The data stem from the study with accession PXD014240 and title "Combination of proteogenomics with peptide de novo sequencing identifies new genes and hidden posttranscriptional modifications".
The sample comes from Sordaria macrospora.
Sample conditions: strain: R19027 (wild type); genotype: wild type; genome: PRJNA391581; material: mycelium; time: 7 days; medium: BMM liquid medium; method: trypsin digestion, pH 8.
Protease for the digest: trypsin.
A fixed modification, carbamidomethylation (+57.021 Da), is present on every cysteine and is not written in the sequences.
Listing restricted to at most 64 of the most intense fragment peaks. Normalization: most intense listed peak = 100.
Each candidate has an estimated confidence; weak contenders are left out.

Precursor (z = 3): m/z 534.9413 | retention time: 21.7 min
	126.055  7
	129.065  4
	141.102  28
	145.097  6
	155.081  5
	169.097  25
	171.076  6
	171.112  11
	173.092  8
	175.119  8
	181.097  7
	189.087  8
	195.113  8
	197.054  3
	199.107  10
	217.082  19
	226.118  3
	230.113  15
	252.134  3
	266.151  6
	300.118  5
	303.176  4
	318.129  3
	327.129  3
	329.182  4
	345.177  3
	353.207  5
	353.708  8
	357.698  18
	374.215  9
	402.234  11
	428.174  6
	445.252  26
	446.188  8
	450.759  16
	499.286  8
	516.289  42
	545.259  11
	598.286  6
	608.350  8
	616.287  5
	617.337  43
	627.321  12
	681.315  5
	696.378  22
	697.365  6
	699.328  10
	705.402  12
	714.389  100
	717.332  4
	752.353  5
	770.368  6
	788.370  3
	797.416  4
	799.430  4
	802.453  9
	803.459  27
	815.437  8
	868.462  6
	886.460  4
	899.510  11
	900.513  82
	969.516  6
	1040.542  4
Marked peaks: y1 +R (175.119), y2 +Q (303.176), y3 +A (374.215), y4 +A (445.252), y5 +A (516.289), y6 +T (617.337), y7 +P (714.389), y7^2 (357.698), y8 +T (815.437), b2 +TD (217.082), b3 +T (318.129), b4 +Q (446.188), b5 +V (545.259), b6 +A (616.287), y7-18 (696.378), y7-17 (697.365), y9-18 (868.462), y10-18 (969.516), y11-18 (1040.542), b3-18 (300.118), b4-18 (428.174), b6-18 (598.286), b7-18 (699.328), b8-18 (770.368), a2 (189.087), internal AT-28 (145.097), internal AT-18 (155.081), internal VA (171.112), internal AT (173.092), internal TP-18 (181.097), internal TP (199.107), internal TQ (230.113), internal TQV (329.182), internal ATAT (345.177)
Proposed sequence: TDTQVATATPTAAAQR [0.99]
Modifications: none
Molecular formula: C65H111N21O26
Mass error: +0.7 ppm
Backbone bonds with an ion: 13 of 15
Protein: Translocation protein SEC62 (SMACR_01015, A0A8S8ZUW4)
Precursor neutral mass: 1601.802 Da
Peptide ends: one end was not made by the enzyme